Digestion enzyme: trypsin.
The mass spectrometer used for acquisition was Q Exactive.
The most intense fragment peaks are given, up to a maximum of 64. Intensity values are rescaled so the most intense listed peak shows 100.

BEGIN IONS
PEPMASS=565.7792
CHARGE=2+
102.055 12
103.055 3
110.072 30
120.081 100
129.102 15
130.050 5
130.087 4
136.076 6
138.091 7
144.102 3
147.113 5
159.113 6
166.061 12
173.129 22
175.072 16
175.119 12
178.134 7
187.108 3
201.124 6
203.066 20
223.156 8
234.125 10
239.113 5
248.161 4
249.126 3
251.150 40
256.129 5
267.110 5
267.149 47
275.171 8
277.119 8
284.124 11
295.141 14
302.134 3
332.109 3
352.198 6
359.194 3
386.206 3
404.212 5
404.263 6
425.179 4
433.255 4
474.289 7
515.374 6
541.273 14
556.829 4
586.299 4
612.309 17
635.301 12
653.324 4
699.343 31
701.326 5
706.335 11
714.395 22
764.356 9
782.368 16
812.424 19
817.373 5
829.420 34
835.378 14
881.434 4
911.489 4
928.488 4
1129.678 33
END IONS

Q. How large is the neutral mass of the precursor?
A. 1129.544 Da, where the mass equals 2 times (m/z − 1.00728).

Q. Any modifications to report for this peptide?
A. Nope.

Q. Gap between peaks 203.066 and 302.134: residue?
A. The two peaks differ by 99.068; this matches valine (V), residue mass 99.068.

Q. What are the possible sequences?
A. DSVDFYTRK - 98%

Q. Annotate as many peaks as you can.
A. 120.08 immonium F, 129.10 y1-H2O, 130.09 y1-NH3, 136.08 immonium Y, 147.11 y1, 175.07 a2, 203.07 b2, 284.12 b3-H2O, 302.13 b3, 404.26 y3, 714.40 y5, 829.42 y6, 928.49 y7

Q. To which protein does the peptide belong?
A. Malonate-semialdehyde dehydrogenase (iolA, P42412), residues 466 to 474.

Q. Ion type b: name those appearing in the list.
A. b2 and b3.